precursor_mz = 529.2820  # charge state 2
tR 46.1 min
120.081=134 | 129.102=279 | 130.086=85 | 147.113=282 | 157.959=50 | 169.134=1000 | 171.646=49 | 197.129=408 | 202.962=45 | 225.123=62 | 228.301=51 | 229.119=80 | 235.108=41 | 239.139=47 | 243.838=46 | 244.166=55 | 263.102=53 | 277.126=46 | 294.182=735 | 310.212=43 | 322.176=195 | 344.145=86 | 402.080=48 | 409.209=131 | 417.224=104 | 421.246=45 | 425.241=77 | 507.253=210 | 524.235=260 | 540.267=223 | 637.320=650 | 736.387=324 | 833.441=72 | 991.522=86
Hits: {"(-17.03)-QLPVLDDFK": "99%"}
Mods: cyclisation to pyroglutamate on the N-terminus; Precursor mass error: +0.3 ppm; Cleavages seen: 7 of 8; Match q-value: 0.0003; Observed mass: 1056.549 Da; Stretches of unproven order: Q1-L2
Peak identities: imm. F at 120.081, y1-18 at 129.102, y1-17 at 130.086, y1 at 147.113, a2 at 197.129, b2 at 225.123, int(LD) at 229.119, int(DF-28) at 235.108, int(DF) at 263.102, y2 at 294.182, int(LPV) at 310.212, b3 at 322.176, int(LDD) at 344.145, y3 at 409.209, y7^2+ at 417.224, b4 at 421.246, int(PVLD) at 425.241, y4 at 524.235, int(PVLDD) at 540.267, y5 at 637.320, y6 at 736.387, y7 at 833.441

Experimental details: Proteolysis: trypsin. Mass spectrometer: Q Exactive.